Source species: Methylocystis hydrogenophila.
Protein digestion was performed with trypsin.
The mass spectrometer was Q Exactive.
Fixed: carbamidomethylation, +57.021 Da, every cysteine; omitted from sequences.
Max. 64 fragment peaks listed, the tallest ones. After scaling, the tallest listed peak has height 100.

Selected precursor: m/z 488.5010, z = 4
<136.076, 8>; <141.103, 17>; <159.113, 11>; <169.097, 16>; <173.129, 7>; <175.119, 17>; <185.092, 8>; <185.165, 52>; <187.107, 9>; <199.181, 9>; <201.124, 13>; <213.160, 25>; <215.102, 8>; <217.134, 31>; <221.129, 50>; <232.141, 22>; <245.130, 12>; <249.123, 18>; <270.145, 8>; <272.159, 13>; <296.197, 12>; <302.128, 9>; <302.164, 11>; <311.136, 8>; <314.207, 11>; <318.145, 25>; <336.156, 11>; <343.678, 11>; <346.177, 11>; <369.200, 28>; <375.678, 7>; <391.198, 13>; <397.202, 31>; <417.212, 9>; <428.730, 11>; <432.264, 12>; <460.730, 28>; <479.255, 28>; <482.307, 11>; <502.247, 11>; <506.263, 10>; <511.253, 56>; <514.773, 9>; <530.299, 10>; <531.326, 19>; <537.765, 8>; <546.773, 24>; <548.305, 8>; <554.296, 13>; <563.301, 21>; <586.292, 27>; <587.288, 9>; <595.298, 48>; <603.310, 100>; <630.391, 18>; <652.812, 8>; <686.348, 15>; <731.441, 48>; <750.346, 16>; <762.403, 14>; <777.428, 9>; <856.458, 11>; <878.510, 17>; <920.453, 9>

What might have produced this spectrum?
IVTFSVDPATGLM[Oxidation]PHHGR
Confidence: 0.99

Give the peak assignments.
mz,ion
141.103,internal PA-CO
159.113,internal SV-CO
169.097,internal PA
173.129,internal VT-CO
175.119,y1
185.165,a2
187.107,internal SV
201.124,internal VT
213.160,b2
215.102,internal VD
221.129,internal TF-CO
232.141,y2
249.123,internal TF
270.145,internal PAT
272.159,internal TGL
296.197,b3-H2O
314.207,b3
318.145,internal TFS-H2O
336.156,internal TFS
343.678,y6-CH4SO^2+
369.200,y3
375.678,y6^2+
397.202,y11^3+
428.730,y8-CH4SO^2+
460.730,y8^2+
479.255,y9-CH4SO^2+
502.247,y9-H2O^2+
506.263,y4
511.253,y9^2+
514.773,y10-CH4SO^2+
530.299,b5-H2O
537.765,y10-H2O^2+
546.773,y10^2+
548.305,b5
563.301,y11-CH4SO^2+
587.288,internal PATGLM[Oxidation]
595.298,y11^2+
603.310,y5
652.812,y12^2+
686.348,y6-CH4SO
750.346,y6
762.403,b7
856.458,y8-CH4SO
920.453,y8